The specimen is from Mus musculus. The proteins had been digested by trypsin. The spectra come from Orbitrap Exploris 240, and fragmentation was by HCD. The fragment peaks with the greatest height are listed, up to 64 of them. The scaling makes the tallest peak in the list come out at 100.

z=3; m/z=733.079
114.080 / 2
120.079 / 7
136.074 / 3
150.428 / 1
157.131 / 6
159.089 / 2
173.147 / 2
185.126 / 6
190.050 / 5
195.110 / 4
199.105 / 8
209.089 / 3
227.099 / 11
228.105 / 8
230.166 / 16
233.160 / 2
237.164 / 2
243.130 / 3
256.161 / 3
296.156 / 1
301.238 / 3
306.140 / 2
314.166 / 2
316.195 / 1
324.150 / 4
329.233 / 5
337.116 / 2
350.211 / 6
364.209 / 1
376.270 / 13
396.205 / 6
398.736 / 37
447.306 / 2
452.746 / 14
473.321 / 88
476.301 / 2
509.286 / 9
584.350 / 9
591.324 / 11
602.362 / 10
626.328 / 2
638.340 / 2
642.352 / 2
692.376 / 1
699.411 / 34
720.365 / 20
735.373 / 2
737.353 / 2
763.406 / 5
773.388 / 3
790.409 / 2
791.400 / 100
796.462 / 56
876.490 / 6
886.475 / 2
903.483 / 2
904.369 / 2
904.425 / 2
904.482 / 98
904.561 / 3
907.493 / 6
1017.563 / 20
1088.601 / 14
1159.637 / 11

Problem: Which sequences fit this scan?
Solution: {"[TMT6plex]-VFDEAILAALEPPEPK[TMT6plex]": 0.99}

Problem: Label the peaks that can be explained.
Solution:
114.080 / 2 [n/a]
120.079 / 7 [immonium F]
136.074 / 3 [n/a]
150.428 / 1 [n/a]
157.131 / 6 [int(AI-CO)]
159.089 / 2 [n/a]
173.147 / 2 [n/a]
185.126 / 6 [int(AI)]
190.050 / 5 [n/a]
195.110 / 4 [int(PP)]
199.105 / 8 [int(EP-CO)]
209.089 / 3 [int(EP-H2O)]
227.099 / 11 [int(EP)]
228.105 / 8 [n/a]
230.166 / 16 [cleaved tag]
233.160 / 2 [n/a]
237.164 / 2 [y2++]
243.130 / 3 [int(LE)]
256.161 / 3 [int(LAA)]
296.156 / 1 [int(EAI-H2O)]
301.238 / 3 [a1]
306.140 / 2 [int(EPP-H2O)]
314.166 / 2 [int(EAI)]
316.195 / 1 [n/a]
324.150 / 4 [int(EPP)]
329.233 / 5 [b1]
337.116 / 2 [n/a]
350.211 / 6 [y4++]
364.209 / 1 [n/a]
376.270 / 13 [y1]
396.205 / 6 [n/a]
398.736 / 37 [y5++]
447.306 / 2 [n/a]
452.746 / 14 [n/a]
473.321 / 88 [y2]
476.301 / 2 [b2]
509.286 / 9 [n/a]
584.350 / 9 [y3-H2O]
591.324 / 11 [b3]
602.362 / 10 [y3]
626.328 / 2 [n/a]
638.340 / 2 [n/a]
642.352 / 2 [n/a]
692.376 / 1 [n/a]
699.411 / 34 [y4]
720.365 / 20 [b4]
735.373 / 2 [n/a]
737.353 / 2 [n/a]
763.406 / 5 [a5]
773.388 / 3 [b5-H2O]
790.409 / 2 [n/a]
791.400 / 100 [b5]
796.462 / 56 [y5]
876.490 / 6 [a6]
886.475 / 2 [b6-H2O]
903.483 / 2 [n/a]
904.369 / 2 [n/a]
904.425 / 2 [n/a]
904.482 / 98 [b6]
904.561 / 3 [n/a]
907.493 / 6 [y6-H2O]
1017.563 / 20 [b7]
1088.601 / 14 [b8]
1159.637 / 11 [b9]

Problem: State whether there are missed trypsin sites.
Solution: No, none.

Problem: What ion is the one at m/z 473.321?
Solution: The peak at m/z 473.321 belongs to y2, i.e. the last 2 residues (PK), charge 1+.